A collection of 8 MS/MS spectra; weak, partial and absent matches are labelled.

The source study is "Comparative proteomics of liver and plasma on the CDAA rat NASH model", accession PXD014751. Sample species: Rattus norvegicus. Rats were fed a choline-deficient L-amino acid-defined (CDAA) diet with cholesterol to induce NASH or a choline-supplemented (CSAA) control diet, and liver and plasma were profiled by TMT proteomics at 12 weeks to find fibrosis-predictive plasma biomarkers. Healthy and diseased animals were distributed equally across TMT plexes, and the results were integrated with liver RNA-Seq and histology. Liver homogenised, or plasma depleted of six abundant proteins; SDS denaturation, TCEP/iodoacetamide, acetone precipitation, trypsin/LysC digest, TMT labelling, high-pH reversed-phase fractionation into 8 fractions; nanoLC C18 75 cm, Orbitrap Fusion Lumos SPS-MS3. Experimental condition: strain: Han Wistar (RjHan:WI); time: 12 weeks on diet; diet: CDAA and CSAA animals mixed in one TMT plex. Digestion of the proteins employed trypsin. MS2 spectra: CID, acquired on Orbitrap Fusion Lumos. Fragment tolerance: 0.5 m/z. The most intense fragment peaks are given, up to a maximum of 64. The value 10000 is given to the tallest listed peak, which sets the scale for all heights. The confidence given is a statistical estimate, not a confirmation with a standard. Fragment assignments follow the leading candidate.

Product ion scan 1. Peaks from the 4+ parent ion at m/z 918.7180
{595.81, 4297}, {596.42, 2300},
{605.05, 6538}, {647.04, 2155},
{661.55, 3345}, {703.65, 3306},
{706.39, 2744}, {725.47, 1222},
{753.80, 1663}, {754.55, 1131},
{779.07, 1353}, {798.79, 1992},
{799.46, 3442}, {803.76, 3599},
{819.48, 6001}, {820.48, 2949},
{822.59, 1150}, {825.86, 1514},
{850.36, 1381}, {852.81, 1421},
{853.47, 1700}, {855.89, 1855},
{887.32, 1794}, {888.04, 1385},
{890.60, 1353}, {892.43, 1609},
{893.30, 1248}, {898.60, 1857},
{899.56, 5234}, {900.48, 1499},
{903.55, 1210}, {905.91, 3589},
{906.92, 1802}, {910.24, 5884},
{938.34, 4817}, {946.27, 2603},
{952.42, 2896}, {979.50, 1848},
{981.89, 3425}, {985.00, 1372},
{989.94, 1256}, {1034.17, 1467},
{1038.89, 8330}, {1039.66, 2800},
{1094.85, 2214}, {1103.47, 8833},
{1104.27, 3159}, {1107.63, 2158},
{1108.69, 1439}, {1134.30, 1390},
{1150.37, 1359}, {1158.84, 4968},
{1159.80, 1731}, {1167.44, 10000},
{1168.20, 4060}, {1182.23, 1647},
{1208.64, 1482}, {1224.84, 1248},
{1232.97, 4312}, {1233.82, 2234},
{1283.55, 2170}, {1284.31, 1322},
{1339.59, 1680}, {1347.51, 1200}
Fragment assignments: 1167.44 (y21^2) | 1103.47 (y20^2) | 1038.89 (y19^2) | 819.48 (b5) | 938.34 (y17^2) | 1232.97 (y22^2) | 981.89 (y18^2) | 703.65 (y12^2) | 820.48 (b5 iso1) | 706.39 (b4) | 1283.55 (y23^2) | 1107.63 (b7) | 647.04 (y11^2) | 979.50 (b6) | 1339.59 (b9) | 1208.64 (b8) | 1034.17 (b16^2) | 1108.69 (b7 iso1) | 1134.30 (b18^2) | 1347.51 (y24^2)
First choice: [TMT6plex]-AYEIIC[Carbamidomethyl]QTMQENSGLVVTLPHEVADEQVLR [0.99]
Molecular formula: C156[13C]4H260N41[15N]O52S2
Theoretical neutral mass: 3670.8538 Da
Error: -3.0 ppm
Share of listed intensity explained: 41%
Bond coverage: 13 of 29

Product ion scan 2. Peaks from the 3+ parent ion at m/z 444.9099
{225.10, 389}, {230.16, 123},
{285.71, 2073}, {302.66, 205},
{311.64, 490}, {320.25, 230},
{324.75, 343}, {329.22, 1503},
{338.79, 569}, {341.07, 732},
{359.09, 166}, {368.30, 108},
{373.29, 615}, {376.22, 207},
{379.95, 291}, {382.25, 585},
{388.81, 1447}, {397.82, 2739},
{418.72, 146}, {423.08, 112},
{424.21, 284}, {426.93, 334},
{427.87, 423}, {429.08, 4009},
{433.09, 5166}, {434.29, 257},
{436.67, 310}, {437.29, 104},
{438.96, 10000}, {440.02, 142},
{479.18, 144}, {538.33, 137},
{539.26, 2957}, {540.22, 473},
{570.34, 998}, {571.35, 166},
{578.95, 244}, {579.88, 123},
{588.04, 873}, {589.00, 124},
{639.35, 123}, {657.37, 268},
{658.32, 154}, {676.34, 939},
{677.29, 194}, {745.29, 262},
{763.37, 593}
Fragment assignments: 438.96 (precursor-H2O^3) | 433.09 (y2) | 539.26 (b3) | 397.82 (y5^2) | 285.71 (y3^2) | 329.22 (y4^2) | 388.81 (y5-H2O^2) | 570.34 (y3) | 676.34 (b4) | 763.37 (b5) | 382.25 (b5^2) | 338.79 (b4^2) | 540.22 (b3 iso1) | 424.21 (b2) | 657.37 (y4) | 376.22 (y1) | 677.29 (b4 iso1) | 571.35 (y3 iso1)
First choice: [TMT6plex]-GHDHSHGK[TMT6plex] [0.99]
Molecular formula: C51[13C]8H91N17[15N]2O16
Theoretical neutral mass: 1331.7100 Da
Error: -1.6 ppm
Share of listed intensity explained: 73%
Bond coverage: 6 of 7

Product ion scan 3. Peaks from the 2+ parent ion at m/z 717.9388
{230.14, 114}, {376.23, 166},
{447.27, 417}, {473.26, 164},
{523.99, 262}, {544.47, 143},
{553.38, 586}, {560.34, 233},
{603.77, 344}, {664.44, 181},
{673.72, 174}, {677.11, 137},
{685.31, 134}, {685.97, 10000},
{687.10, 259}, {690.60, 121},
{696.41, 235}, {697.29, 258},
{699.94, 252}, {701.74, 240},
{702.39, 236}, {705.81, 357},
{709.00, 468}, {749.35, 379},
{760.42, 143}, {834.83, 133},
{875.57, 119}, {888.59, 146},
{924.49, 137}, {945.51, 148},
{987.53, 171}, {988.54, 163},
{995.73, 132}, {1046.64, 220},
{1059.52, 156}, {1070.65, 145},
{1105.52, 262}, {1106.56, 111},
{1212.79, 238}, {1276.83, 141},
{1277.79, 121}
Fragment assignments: 709.00 (precursor-H2O^2) | 447.27 (y2) | 560.34 (y3) | 376.23 (y1) | 1059.52 (b8)
First choice: [TMT6plex]-PYTNGIIAK[TMT6plex] [0.50] / [TMT6plex]-AM[Oxidation]VQSLLAK[TMT6plex] [0.35] / other [0.15]

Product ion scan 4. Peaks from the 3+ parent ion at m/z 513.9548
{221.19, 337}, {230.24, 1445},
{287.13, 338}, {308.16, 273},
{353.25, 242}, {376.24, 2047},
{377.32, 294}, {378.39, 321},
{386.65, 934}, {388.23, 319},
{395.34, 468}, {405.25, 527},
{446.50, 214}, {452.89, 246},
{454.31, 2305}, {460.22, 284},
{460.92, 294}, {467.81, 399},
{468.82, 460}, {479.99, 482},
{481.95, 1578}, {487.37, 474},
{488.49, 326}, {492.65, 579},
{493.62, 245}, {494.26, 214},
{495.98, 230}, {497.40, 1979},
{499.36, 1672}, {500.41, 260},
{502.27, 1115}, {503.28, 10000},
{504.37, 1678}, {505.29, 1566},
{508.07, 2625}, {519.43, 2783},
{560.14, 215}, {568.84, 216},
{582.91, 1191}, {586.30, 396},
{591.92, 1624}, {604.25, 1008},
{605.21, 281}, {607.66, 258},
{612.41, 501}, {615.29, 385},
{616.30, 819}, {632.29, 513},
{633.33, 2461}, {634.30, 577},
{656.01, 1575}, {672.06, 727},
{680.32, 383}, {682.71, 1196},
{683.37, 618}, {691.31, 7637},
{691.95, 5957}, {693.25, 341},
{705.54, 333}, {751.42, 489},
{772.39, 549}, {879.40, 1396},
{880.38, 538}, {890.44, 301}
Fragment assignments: 503.28 (b3) | 519.43 (y6^2) | 508.07 (precursor-H2O^3) | 633.33 (y3) | 454.31 (b6^2) | 376.24 (y1) | 504.37 (b3 iso1) | 505.29 (y2) | 582.91 (b8^2) | 604.25 (b4) | 616.30 (y3-NH3) | 634.30 (y3 iso1) | 612.41 (y8^2) | 751.42 (b5) | 395.34 (y4^2) | 468.82 (y5^2) | 586.30 (b4-H2O) | 388.23 (b2) | 377.32 (y1 iso1) | 605.21 (b4 iso1)
First choice: [TMT6plex]-SADTFRQEK[TMT6plex] [0.99]
Molecular formula: C61[13C]8H112N16[15N]2O21
Theoretical neutral mass: 1538.8459 Da
Error: -2.1 ppm
Share of listed intensity explained: 45%
Bond coverage: 8 of 8

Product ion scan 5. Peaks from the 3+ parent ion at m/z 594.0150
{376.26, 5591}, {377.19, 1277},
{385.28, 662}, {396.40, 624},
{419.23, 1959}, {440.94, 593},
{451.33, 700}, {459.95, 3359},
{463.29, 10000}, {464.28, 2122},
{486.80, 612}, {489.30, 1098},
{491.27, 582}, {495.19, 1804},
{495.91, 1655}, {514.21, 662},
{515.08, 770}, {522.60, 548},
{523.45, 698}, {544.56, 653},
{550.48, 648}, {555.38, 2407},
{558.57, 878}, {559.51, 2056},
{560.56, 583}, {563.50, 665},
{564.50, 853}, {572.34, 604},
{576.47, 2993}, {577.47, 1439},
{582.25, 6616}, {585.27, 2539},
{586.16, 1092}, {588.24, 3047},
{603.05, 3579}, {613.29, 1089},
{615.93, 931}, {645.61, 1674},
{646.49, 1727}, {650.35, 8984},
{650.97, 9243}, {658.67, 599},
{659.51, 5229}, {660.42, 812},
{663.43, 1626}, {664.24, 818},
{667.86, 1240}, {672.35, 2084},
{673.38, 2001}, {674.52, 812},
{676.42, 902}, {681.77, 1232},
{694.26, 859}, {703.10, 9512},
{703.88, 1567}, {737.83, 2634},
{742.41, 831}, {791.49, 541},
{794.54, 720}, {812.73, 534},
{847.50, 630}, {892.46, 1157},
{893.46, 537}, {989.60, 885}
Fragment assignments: 463.29 (y2) | 703.10 (b12^2) | 376.26 (y1) | 659.51 (b11^2) | 603.05 (b10^2) | 459.95 (b7^2) | 588.24 (precursor-H2O^3) | 576.47 (y3) | 559.51 (b9^2) | 663.43 (y4) | 577.47 (y3 iso1) | 377.19 (y1 iso1) | 676.42 (b4) | 989.60 (b8) | 664.24 (y4 iso1) | 550.48 (b9-H2O^2) | 847.50 (b6) | 396.40 (y5^2) | 791.49 (y5)
First choice: [TMT6plex]-SFLVGNAAQSLSK[TMT6plex] [0.99]
Molecular formula: C74[13C]8H136N18[15N]2O23
Theoretical neutral mass: 1779.0296 Da
Error: -3.6 ppm
Share of listed intensity explained: 43%
Bond coverage: 8 of 12

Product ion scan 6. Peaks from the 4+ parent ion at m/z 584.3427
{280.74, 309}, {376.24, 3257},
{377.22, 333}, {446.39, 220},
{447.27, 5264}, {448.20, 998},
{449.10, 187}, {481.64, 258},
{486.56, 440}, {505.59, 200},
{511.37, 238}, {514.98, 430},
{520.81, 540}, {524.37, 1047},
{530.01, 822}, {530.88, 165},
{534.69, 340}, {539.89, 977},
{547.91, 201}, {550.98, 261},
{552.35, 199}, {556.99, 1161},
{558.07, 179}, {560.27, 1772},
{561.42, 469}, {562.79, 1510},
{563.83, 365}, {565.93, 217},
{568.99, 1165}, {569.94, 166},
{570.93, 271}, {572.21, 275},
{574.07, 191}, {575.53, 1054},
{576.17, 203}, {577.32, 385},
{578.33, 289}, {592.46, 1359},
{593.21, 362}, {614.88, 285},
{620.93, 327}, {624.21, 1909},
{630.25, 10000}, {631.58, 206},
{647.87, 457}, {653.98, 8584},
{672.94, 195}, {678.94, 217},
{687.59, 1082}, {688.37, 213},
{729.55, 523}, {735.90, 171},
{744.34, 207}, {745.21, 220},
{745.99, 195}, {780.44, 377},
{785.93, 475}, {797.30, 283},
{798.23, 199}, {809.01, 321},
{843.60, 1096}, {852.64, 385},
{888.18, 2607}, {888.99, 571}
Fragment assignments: 630.25 (b8^2) | 447.27 (y2) | 376.24 (y1) | 888.18 (b13^2) | 560.27 (y3) | 843.60 (b12-H2O^2) | 687.59 (b9^2) | 448.20 (y2 iso1) | 530.01 (b5^2 or y8-NH3^2) | 561.42 (y3 iso1) | 780.44 (b10^2) | 377.22 (y1 iso1) | 809.01 (b11^2)
First choice: [TMT6plex]-K[TMT6plex]VC[Carbamidomethyl]IVGSGNWGSAIAK[TMT6plex] [0.99]
Molecular formula: C96[13C]12H179N24[15N]3O27S
Theoretical neutral mass: 2333.3498 Da
Error: -3.5 ppm
Share of listed intensity explained: 48%
Bond coverage: 7 of 15

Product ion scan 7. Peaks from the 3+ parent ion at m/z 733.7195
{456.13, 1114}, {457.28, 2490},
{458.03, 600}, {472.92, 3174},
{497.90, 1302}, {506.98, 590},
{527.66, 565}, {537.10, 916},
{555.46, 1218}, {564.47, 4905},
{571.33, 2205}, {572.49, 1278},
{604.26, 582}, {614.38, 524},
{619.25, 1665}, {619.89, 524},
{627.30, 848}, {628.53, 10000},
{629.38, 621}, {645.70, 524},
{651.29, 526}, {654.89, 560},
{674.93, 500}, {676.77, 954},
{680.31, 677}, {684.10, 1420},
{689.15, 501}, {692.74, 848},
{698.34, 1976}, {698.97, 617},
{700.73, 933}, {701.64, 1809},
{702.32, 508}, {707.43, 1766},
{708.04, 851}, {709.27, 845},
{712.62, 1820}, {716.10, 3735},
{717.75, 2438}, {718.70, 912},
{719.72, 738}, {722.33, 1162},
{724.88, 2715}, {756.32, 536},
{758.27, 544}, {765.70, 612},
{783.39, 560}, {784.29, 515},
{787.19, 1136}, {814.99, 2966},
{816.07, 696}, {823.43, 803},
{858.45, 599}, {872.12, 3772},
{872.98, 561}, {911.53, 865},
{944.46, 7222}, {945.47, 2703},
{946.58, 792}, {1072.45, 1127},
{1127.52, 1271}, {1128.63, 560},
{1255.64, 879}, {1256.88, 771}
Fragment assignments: 628.53 (b9^2) | 944.46 (y8) | 564.47 (b8^2) | 872.12 (b13^2) | 716.10 (y6-H2O) | 472.92 (y8^2) | 814.99 (b12^2) | 945.47 (y8 iso1) | 457.28 (y4) | 571.33 (y5) | 619.25 (b9-H2O^2) | 1127.52 (b8) | 555.46 (b8-H2O^2) | 1072.45 (y9) | 456.13 (b6^2) | 676.77 (b10^2) | 537.10 (y9^2 or b3) | 1255.64 (b9) | 911.53 (b6) | 506.98 (b7^2) | 783.39 (b5) | 1128.63 (b8 iso1) | 758.27 (y13^2)
First choice: [TMT6plex]-GHIFVQTDQPIYNPGQR [0.99]
Molecular formula: C96[13C]4H152N27[15N]O28
Theoretical neutral mass: 2198.1435 Da
Error: -3.1 ppm
Share of listed intensity explained: 59%
Bond coverage: 9 of 16

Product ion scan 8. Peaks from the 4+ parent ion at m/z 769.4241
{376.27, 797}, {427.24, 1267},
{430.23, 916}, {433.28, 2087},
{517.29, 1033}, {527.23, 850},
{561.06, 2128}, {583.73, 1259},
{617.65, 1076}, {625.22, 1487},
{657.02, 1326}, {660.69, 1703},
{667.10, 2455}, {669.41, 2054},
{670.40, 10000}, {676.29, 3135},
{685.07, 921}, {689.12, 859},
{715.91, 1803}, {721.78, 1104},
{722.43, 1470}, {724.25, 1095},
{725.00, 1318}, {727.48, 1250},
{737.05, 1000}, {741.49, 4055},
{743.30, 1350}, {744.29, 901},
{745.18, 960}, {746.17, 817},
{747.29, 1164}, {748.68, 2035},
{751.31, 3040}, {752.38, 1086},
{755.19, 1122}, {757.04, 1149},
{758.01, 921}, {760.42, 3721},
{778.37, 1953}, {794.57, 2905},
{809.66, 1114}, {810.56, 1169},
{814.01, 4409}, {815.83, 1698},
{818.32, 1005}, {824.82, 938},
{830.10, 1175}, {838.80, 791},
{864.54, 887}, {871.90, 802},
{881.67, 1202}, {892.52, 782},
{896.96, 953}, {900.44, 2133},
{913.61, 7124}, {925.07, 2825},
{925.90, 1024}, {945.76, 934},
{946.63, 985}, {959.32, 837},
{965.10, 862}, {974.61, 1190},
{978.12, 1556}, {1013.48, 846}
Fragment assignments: 913.61 (b15^2) | 814.01 (b13^2) | 760.42 (y10^2) | 676.29 (y4) | 433.28 (y2) | 778.37 (b12^2) | 978.12 (b16^2) | 727.48 (b5) | 881.67 (y12^2) | 721.78 (b11^2) | 376.27 (y1) | 892.52 (y20^3)
First choice: [TMT6plex]-VADVLEQSLEELAQAESK[TMT6plex]DQGK[TMT6plex] [0.99]
Molecular formula: C124[13C]12H227N30[15N]3O46
Theoretical neutral mass: 3073.6752 Da
Error: -2.6 ppm
Share of listed intensity explained: 27%
Bond coverage: 11 of 21